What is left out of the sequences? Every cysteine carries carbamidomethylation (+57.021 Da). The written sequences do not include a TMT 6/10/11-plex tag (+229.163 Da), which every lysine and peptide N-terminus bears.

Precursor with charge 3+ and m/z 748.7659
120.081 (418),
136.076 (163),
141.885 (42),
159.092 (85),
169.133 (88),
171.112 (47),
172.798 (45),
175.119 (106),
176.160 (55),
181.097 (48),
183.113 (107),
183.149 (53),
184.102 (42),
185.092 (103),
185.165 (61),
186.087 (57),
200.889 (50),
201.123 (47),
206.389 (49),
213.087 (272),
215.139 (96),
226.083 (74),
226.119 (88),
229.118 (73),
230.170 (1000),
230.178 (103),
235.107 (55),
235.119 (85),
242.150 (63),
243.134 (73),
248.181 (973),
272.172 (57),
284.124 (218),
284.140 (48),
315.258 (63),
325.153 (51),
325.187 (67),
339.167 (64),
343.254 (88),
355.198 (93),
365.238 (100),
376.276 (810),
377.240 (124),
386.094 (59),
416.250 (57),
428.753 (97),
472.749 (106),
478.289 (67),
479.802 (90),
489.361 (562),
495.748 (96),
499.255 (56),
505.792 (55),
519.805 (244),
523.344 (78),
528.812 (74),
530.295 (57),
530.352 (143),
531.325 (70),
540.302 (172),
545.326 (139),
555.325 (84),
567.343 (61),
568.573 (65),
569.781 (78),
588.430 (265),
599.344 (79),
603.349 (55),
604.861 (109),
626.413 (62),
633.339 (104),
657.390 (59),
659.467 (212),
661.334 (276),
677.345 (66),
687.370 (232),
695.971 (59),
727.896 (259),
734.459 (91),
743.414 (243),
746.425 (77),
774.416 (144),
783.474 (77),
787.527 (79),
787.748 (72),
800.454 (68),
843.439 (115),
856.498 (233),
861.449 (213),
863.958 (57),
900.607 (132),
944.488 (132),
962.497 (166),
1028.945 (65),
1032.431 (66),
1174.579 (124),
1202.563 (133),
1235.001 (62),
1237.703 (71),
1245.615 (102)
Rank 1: WGGMISTPDAVLQAVIK (prob. 0.99)
Precursor error: +0.2 ppm
Bond coverage: 14 of 16
Precursor neutral mass: 2243.276 Da
Order taken from the database: P8-D9
Peak labels: 376.276 [y1] | 489.361 [y2] | 588.430 [y3] | 659.467 [y4] | 787.527 [y5] | 900.607 [y6] | 416.250 [b1] | 530.295 [b3] | 661.334 [b4] | 774.416 [b5] | 861.449 [b6] | 962.497 [b7] | 1174.579 [b9] | 1245.615 [b10] | 783.474 [y13-H2O++] | 843.439 [b6-H2O] | 944.488 [b7-H2O] | 633.339 [a4] | 746.425 [a5] | 284.124 [int. PDA] | 159.092 [immonium W] | 230.170 [intact tag]

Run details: The material is from Rattus norvegicus. Conditions of this sample: material: whole brain. For digestion, trypsin was used. Fragmentation: HCD; instrument: Orbitrap Fusion.